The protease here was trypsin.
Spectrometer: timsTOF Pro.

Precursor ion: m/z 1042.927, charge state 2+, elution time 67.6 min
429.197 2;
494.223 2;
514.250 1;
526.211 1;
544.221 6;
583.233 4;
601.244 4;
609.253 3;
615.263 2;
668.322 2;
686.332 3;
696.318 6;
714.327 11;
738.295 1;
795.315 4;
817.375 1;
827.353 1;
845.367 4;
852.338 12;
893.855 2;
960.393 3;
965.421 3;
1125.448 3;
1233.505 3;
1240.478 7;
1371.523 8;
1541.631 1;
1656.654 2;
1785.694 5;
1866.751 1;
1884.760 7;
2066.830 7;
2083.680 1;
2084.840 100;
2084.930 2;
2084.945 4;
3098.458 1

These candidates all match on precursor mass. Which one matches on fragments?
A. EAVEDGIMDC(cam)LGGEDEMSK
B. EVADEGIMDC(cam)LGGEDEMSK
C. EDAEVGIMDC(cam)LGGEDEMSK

Answer: A
Series b and y, matched ions: 20 for A, 17 for B and 16 for C.

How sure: 0.99
Annotated peaks: {"parent": 2084.84, "y8": 852.34, "b7": 714.33, "y12": 1371.52, "y11": 1240.48, "y17": 1884.76, "b5": 544.22, "b7-H2O": 696.32, "y16": 1785.69, "b8": 845.37, "y7": 795.32, "b6-H2O": 583.23, "b6": 601.24, "b9": 960.39, "y9": 965.42, "y5": 609.25, "a7": 686.33, "y10": 1125.45, "b11": 1233.51, "b4": 429.20, "y15": 1656.65, "y4": 494.22, "b8-H2O": 827.35, "y17-H2O": 1866.75, "y14": 1541.63, "b5-H2O": 526.21, "y6": 738.30, "a8": 817.38}